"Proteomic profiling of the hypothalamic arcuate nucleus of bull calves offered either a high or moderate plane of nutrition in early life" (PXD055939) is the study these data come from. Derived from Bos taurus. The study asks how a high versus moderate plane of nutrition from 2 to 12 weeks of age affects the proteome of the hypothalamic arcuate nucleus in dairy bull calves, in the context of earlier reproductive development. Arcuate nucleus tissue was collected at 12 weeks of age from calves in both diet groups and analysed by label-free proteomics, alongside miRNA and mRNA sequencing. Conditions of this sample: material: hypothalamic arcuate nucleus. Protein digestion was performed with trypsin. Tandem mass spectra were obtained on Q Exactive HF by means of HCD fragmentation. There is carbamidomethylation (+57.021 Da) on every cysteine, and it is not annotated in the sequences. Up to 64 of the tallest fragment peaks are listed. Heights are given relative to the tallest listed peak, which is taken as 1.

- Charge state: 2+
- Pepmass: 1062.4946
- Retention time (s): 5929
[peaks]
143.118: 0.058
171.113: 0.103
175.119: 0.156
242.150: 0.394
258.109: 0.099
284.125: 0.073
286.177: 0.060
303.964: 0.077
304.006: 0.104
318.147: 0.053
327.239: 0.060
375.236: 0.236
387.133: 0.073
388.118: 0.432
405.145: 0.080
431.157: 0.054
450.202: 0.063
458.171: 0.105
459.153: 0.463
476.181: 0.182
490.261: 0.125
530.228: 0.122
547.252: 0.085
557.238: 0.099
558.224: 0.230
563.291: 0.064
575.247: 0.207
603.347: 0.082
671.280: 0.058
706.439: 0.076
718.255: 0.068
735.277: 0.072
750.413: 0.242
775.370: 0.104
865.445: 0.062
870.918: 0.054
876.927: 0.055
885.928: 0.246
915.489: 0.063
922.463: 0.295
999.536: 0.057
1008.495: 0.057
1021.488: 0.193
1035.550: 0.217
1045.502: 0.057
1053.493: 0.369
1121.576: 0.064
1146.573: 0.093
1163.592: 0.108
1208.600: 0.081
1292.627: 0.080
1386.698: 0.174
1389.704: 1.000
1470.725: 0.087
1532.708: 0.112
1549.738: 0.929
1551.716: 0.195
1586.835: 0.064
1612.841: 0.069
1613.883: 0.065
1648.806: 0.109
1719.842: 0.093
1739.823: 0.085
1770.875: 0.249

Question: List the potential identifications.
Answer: QEM[+15.9949]AVCPEQLGDFLDSLR - 0.99

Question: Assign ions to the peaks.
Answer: y12 = 1389.704 | y13 = 1549.738 | b4-NH3 = 459.153 | b3-NH3 = 388.118 | internal-QL = 242.150 | precursor-H2O^2 = 1053.493 | y8 = 922.463 | y6 = 750.413 | y3 = 375.236 | b5-NH3 = 558.224 | y9 = 1035.550 | b5 = 575.247 | b4 = 476.181 | y1 = 175.119 | y4 = 490.261 | y13-NH3 = 1532.708 | y14 = 1648.806 | y10 = 1163.592 | b4-H2O = 458.171 | y13^2 = 775.370 | internal-AV = 171.113 | b5-H2O = 557.238 | b2 = 258.109 | y15 = 1719.842 | y10-NH3 = 1146.573 | a5 = 547.252 | y5 = 603.347 | b3 = 405.145 | b3-H2O = 387.133 | b6 = 735.277 | b6-NH3 = 718.255 | y7 = 865.445 | b6-CH4SO = 671.280 | internal-AV-CO = 143.118 | internal-M[+15.9949]AV = 318.147

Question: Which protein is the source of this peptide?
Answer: N-terminal EF-hand calcium binding protein 2 (NECAB2, A0AAA9RV09), residues 344 to 361.